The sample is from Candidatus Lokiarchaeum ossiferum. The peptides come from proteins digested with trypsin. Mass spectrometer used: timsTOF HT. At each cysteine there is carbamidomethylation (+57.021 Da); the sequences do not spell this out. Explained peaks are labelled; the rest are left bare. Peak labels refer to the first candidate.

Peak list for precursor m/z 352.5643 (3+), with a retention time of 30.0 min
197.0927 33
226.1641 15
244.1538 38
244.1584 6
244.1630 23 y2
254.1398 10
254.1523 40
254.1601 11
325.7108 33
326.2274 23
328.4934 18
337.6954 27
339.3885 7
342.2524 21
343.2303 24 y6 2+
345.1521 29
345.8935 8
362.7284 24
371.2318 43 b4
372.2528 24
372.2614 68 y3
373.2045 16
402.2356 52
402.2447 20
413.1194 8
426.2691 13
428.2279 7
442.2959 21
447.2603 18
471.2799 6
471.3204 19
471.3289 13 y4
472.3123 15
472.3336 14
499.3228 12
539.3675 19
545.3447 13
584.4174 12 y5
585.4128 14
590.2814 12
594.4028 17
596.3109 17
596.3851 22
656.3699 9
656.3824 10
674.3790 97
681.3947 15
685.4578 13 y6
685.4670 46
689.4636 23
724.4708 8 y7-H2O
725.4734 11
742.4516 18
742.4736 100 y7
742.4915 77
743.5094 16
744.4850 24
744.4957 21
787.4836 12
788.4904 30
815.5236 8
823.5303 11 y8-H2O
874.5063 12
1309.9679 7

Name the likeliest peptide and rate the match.
ITVGTIVKPK
Match probability: 0.99
Other possibilities: nothing close

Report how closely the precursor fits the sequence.
-3.7 ppm, based on a calculated m/z of 352.5656.

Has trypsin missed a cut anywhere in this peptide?
Zero.